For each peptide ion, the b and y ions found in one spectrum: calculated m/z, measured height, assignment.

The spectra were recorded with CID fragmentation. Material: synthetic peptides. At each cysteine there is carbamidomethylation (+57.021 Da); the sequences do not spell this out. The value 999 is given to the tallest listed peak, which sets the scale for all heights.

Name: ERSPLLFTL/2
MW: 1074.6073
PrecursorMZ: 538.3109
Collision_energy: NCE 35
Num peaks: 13
233.15 340 y2
286.15 20 b2
373.18 20 b3
380.22 290 y3
422.24 70 b7(2+)
472.76 999 b8(2+)
493.30 60 y4
583.32 60 b5
696.40 370 b6
703.44 20 y6
790.47 30 y7
843.47 569 b7
944.52 70 b8

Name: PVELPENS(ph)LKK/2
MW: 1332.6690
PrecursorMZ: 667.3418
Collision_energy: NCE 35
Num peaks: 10
326.17 70 b3
439.26 80 b4
536.31 90 b5
569.28 80 y9(2+)
618.82 999 y10(2+)
798.38 50 y6
895.43 140 y7
1008.51 40 y8
1137.56 20 y9
1187.57 20 b10

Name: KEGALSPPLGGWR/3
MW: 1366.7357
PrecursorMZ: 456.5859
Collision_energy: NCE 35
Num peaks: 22
175.12 20 y1
293.66 40 b6(2+)
342.19 100 b7(2+)
343.19 60 y6(2+)
361.20 20 y2
386.20 20 b4
390.72 230 b8(2+)
391.72 999 y7(2+)
418.22 100 y3
435.24 200 y8(2+)
447.26 430 b9(2+)
475.24 509 y4
499.29 100 b5
504.28 10 b11(2+)
527.30 40 y10(2+)
555.81 20 y11(2+)
586.32 669 b6
588.33 150 y5
620.33 20 y12(2+)
683.37 30 b7
685.38 310 y6
782.43 40 y7